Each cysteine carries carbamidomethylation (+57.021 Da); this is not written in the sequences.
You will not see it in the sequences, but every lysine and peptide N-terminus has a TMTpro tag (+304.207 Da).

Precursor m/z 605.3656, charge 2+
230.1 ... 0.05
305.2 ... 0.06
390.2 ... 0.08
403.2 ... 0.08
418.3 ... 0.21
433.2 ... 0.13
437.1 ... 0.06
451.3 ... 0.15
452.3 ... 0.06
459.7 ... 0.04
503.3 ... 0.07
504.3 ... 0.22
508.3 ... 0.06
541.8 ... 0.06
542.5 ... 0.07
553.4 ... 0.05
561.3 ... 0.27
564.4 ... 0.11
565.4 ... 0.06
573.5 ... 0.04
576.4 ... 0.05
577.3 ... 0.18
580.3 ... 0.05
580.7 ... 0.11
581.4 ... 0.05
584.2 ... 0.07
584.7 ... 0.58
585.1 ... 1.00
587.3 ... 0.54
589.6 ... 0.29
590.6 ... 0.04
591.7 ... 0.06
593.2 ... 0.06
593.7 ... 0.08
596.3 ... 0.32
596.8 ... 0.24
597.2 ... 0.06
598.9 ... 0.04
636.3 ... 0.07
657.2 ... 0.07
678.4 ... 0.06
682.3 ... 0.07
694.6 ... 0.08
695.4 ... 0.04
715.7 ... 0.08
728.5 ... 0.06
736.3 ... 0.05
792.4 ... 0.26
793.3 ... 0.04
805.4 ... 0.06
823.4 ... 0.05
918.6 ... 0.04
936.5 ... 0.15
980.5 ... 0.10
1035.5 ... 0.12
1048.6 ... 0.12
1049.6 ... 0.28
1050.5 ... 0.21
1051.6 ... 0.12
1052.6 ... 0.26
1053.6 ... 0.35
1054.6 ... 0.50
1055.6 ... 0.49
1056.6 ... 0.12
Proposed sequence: IGNFSIVR (near certain)
Theoretical neutral mass: 1208.7202 Da; Precursor error: -2.9 ppm; Matched intensity: 17%; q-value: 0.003; Observed mass: 1208.717 Da
Fragment ions:
mz,ion
390.2,a1
418.3,b1
561.3,a3
596.3,p-18(2+)
736.3,b4
792.4,y7
793.3,y7 isotope
805.4,b5-18
823.4,b5
918.6,b6-18
936.5,b6
1035.5,b7

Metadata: Source organism: Homo sapiens. Ramos cells treated with competitors (50 µM, 3 h) then alkyne probes (10 µM, 1 h); lysate click-conjugated to biotin-azide, streptavidin-enriched, on-bead trypsin digest, TMT labelled, fractionated; C18 nanoLC, Orbitrap MS3-based TMT quantification. Conditions of this sample: strain: Ramos; material: cells; extract: streptavidin enrichment of probe-labelled proteins (protein-directed ABPP); method: TMT multiplex, MS3, Orbitrap; multiplexed conditions: DMSO or competitors FWG-1A, FWG-1B, FWG-2A, FWG-2B (50 µM, 3 h) followed by alkyne probes FWG-3A, FWG-3B, FWG-4A, FWG-4B (10 µM, 1 h); fraction: 10. Proteins were digested with trypsin. Frag. method: CID. Fragment masses are of low resolution, good to about 0.5 m/z.